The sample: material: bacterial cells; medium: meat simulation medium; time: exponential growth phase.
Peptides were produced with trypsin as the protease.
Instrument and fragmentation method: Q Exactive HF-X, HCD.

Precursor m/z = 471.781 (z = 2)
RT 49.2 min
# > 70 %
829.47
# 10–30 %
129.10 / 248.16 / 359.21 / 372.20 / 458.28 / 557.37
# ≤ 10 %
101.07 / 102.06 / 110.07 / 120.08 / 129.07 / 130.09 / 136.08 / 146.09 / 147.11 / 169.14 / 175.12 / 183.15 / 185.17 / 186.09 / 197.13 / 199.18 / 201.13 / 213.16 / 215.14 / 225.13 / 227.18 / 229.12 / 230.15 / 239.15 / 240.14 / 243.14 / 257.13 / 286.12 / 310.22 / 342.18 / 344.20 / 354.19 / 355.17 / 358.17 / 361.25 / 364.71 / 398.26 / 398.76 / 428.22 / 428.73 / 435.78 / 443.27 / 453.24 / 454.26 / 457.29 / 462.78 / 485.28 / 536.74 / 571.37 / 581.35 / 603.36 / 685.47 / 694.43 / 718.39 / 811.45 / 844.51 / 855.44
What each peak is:
- 175.12: y1
- 359.21: y3
- 458.28: y4
- 571.37: y5
- 829.47: y7
- 225.13: b2
- 372.20: b3
- 485.28: b4
- 342.18: y3-NH3
- 811.45: y7-H2O
- 354.19: b3-H2O
- 355.17: b3-NH3
- 197.13: a2
- 344.20: a3
- 457.29: a4
- 462.78: parent-H2O(2+)
- 185.17: int. LV-CO
- 213.16: int. LV
- 310.22: int. LVP
- 120.08: Imm-F
Ranked matches: {"LQ(-nh3)FLVPSR": "75%", "another sequence or form": "25%"}
Measured neutral mass: 941.547 Da